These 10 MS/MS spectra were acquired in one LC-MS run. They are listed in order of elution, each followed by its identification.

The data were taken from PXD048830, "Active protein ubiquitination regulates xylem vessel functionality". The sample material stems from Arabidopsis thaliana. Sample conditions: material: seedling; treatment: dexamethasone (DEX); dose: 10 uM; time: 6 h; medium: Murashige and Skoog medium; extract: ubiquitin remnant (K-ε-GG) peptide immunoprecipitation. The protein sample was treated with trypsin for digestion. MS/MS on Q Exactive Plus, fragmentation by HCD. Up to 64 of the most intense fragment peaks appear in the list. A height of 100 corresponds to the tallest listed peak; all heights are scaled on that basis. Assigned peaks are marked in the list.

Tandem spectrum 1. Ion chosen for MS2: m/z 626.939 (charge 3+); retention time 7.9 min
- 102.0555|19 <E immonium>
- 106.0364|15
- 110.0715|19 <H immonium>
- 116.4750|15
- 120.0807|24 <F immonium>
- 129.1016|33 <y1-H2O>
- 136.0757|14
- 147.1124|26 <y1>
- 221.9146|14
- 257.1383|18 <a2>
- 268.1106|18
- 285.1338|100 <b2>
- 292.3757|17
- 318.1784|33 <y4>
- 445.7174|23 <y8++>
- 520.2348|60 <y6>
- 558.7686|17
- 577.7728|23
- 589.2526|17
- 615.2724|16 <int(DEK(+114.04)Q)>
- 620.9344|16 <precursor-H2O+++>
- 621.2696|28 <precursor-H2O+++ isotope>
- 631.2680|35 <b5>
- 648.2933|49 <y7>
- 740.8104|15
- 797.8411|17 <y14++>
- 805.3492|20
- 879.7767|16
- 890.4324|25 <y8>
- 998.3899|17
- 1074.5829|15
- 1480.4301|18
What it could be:
1. FHTMNNDEK(+114.04)QSDGGGK: 90%
Elemental formula: C75H115N25O30S | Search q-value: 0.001 | Observed mass: 1877.795 Da

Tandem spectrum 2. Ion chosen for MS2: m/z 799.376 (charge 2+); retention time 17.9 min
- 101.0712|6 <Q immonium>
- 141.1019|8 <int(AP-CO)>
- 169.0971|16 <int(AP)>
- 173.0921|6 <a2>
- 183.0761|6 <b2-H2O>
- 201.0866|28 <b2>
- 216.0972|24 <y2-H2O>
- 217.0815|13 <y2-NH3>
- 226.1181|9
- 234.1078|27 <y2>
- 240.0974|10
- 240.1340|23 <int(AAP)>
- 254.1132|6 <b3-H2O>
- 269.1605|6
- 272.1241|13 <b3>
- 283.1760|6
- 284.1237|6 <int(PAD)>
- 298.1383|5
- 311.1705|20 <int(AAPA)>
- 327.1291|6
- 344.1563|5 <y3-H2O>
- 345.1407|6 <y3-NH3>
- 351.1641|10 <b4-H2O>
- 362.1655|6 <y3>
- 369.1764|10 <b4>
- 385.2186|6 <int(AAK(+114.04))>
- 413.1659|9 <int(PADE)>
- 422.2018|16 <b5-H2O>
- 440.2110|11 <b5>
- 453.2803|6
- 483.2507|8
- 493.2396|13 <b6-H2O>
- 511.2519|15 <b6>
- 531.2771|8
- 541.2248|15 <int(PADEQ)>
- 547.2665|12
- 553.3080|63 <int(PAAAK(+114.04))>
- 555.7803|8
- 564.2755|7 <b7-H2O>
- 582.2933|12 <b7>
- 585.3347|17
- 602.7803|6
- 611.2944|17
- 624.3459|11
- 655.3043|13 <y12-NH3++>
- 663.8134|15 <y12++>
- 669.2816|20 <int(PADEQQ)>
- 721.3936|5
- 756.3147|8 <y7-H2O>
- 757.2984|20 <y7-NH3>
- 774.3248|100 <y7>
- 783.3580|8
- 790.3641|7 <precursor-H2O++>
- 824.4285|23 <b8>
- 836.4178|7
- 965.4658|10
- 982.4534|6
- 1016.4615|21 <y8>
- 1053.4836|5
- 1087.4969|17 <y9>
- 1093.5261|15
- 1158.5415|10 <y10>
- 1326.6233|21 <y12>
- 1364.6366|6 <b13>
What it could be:
1. EAAPAAAK(+114.04)PADEQQS: 99%
Elemental formula: C65H104N20O27 | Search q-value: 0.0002 | Observed mass: 1596.737 Da

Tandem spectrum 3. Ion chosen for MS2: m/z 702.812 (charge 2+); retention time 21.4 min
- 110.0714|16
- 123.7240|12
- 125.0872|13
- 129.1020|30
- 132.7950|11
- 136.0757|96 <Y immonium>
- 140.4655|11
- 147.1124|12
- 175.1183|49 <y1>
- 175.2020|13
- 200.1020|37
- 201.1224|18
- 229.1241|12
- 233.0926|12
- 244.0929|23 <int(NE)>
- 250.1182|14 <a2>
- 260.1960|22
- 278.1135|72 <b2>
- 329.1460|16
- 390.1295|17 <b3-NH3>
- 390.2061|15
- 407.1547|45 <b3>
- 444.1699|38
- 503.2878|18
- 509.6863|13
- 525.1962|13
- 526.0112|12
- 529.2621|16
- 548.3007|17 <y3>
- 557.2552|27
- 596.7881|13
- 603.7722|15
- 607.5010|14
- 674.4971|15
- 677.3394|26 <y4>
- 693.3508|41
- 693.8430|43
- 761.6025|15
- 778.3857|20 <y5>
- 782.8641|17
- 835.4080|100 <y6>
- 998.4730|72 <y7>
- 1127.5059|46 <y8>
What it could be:
1. YNEYGTEMK(+114.04)R: 99%
Elemental formula: C59H89N17O21S | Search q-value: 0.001 | Observed mass: 1403.609 Da

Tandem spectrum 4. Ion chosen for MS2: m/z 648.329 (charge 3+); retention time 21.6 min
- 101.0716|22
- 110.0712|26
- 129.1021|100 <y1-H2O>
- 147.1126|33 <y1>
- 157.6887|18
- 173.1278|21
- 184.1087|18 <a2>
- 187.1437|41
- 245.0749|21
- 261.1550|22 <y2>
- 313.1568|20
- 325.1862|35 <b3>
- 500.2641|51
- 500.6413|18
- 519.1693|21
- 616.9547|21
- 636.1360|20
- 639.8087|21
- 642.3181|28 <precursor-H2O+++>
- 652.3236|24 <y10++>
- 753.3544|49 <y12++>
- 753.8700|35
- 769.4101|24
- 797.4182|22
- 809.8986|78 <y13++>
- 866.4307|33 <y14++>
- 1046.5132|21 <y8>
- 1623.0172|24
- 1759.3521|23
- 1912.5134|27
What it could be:
1. NPLLSDEKPK(+114.04)STEENK: 85%
2. other: 15%
Elemental formula: C81H135N23O32 | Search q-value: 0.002 | Observed mass: 1941.965 Da

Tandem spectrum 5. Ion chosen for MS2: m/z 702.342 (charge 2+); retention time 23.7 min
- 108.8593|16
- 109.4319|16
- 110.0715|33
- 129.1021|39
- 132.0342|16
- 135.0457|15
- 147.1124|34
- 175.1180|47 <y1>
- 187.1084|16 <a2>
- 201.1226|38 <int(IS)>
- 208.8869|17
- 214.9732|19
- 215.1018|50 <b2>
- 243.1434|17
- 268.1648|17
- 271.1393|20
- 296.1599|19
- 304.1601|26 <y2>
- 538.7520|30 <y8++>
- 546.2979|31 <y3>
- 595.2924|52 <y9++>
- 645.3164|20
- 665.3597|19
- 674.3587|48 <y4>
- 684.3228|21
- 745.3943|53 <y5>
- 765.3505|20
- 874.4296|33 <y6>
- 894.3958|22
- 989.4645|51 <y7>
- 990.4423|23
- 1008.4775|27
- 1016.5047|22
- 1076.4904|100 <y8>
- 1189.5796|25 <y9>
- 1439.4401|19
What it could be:
1. VDISDEAQK(+114.04)ER: 99%
Elemental formula: C56H94N18O24 | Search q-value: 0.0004 | Observed mass: 1402.669 Da

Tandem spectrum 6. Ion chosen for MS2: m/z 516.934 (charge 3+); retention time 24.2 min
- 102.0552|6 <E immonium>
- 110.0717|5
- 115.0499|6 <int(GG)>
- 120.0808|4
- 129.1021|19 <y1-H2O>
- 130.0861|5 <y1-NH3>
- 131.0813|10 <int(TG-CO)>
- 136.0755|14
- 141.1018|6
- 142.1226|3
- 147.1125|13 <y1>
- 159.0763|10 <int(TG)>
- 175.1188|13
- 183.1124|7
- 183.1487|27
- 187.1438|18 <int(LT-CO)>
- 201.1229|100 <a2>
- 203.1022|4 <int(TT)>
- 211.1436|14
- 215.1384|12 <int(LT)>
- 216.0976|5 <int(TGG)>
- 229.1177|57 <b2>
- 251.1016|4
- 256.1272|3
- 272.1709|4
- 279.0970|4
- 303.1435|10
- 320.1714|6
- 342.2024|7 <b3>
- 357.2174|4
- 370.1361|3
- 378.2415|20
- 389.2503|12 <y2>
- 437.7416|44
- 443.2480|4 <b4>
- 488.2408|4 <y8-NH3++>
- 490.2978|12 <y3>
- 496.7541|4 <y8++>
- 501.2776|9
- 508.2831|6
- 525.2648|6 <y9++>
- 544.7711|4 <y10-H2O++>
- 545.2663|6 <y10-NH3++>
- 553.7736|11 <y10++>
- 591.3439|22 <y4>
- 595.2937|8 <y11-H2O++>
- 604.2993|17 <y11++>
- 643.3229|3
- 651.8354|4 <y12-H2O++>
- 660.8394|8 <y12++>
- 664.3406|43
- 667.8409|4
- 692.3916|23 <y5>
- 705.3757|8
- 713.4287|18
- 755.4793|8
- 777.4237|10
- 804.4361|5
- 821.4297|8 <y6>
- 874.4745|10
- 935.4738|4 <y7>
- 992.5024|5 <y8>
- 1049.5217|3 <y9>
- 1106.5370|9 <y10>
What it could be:
1. DLLTGGGNETTTK(+114.04)K: 99%
Elemental formula: C63H109N19O26 | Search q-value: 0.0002 | Observed mass: 1547.780 Da

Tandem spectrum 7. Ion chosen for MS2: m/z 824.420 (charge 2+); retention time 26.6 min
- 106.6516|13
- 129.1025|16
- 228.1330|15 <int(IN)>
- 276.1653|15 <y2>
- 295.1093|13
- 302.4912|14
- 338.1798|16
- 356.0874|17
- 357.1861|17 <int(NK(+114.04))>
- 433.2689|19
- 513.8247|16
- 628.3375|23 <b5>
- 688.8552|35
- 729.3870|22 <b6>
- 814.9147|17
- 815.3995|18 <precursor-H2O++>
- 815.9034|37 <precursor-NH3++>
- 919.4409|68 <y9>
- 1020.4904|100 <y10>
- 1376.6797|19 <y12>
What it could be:
1. SAINK(+114.04)TGTDEGALTR: 90%
Elemental formula: C66H114N22O27 | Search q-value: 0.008 | Observed mass: 1646.825 Da

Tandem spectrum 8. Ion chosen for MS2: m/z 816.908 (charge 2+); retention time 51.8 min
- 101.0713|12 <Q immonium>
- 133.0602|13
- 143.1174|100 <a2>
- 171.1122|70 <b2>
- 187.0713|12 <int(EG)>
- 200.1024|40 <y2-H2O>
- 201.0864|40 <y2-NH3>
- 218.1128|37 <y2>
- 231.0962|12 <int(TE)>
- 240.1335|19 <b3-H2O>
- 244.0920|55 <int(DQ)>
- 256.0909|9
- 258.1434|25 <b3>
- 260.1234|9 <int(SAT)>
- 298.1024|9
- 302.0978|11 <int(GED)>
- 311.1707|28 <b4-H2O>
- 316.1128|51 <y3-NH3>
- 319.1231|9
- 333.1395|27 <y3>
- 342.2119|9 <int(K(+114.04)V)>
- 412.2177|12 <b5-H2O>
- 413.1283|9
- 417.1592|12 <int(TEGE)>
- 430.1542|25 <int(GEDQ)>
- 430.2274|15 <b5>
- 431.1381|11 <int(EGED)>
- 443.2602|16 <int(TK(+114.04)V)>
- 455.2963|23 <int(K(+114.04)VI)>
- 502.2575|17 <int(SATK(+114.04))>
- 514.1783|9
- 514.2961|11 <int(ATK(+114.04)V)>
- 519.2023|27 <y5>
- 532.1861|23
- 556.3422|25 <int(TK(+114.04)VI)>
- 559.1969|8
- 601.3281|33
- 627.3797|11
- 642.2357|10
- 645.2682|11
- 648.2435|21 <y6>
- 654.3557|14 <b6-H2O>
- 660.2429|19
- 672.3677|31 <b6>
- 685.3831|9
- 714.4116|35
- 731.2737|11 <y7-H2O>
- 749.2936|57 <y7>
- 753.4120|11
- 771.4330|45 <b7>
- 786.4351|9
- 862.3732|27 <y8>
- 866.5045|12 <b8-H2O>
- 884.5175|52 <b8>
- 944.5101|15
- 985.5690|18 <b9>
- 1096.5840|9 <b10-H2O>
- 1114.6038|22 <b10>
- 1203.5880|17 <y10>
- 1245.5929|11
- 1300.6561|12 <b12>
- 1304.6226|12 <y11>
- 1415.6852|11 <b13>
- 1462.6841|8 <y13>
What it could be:
1. AVSATK(+114.04)VITEGEDQA: 99%
Elemental formula: C67H113N19O28 | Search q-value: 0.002 | Observed mass: 1631.801 Da

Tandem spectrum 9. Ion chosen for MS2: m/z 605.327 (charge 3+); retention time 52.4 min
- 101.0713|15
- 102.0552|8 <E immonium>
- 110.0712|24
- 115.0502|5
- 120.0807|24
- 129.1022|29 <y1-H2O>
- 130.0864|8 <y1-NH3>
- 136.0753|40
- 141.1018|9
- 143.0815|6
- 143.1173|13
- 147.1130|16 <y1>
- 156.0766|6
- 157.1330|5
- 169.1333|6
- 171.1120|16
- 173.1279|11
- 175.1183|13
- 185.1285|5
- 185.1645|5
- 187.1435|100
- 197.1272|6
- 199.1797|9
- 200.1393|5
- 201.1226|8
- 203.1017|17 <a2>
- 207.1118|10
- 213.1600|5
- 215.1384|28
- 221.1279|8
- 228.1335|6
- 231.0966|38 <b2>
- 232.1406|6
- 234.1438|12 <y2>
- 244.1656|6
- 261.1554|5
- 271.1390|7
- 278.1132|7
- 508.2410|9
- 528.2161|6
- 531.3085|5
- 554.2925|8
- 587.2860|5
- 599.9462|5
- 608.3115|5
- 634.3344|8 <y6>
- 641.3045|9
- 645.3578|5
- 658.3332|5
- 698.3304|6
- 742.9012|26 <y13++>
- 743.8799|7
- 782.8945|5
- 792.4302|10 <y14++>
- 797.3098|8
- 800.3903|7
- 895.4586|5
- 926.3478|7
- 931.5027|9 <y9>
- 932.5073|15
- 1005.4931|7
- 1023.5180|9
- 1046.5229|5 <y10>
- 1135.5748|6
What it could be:
1. TEVPVK(+114.04)DPSLSVVDSK: 90%
Elemental formula: C78H132N20O29 | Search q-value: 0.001 | Observed mass: 1812.959 Da

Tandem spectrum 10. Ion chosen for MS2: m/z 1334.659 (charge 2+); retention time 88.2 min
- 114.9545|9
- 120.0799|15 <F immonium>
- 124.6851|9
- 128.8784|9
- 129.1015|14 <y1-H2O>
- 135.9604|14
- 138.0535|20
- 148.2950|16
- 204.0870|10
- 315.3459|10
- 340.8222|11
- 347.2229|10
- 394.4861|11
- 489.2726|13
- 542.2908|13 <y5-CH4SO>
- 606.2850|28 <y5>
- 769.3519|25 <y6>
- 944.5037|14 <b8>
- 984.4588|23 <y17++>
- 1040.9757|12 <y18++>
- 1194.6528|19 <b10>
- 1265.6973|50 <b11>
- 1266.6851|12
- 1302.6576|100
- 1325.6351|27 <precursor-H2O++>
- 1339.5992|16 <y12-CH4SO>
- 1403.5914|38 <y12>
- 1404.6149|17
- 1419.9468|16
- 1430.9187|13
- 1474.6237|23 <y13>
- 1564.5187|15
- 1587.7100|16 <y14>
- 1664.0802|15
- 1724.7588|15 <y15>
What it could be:
1. VLDFILGWHLAPTTYGDYPQSM(+15.99)K: 90%
Elemental formula: C125H182N28O35S | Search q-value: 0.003 | Observed mass: 2667.303 Da